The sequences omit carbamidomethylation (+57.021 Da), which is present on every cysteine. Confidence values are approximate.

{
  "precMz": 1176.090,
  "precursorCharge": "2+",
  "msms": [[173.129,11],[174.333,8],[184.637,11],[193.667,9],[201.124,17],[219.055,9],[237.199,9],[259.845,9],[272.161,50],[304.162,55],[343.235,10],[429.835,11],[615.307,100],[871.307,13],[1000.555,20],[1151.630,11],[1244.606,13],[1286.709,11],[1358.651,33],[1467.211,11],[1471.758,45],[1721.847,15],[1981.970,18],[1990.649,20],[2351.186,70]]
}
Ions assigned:
ion	m/z
y2	304.162
y5	615.307
y9	1000.555
y11	1244.606
y12	1358.651
y13	1471.758
y15	1721.847
b2	201.124
b3	272.161
a2	173.129
parent	2351.186
Match: SIAVTSASYLNEDASKVPVDER
Confidence: 90%
Modified residues: none
Molecular formula: C100H163N27O38
Monoisotopic mass: 2350.1652 Da
Explained intensity: 73%
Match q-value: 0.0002
Protein: CCAAT/enhancer-binding protein zeta (LOC113505118, A0A7E5WRN4)
Protein positions: 731-752
Organism: Trichoplusia ni
Observed mass: 2350.165 Da
Residues the ladder does not order: S1-I2, V4-A7, S8-Y9, E12-D13, A14-V17, P18-D20, E21-R22

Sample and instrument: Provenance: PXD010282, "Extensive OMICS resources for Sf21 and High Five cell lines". The study covers Spodoptera frugiperda and Trichoplusia ni. Conditions of this sample: strain: High Five; material: cells; extract: tryptic peptides, high pH reversed-phase prefractionated; method: MaxQuant Andromeda peak list, HCD FTMS. The protease here was trypsin. Peaks come from MaxQuant's processed lists, in which most multiply charged fragments are given as 1+.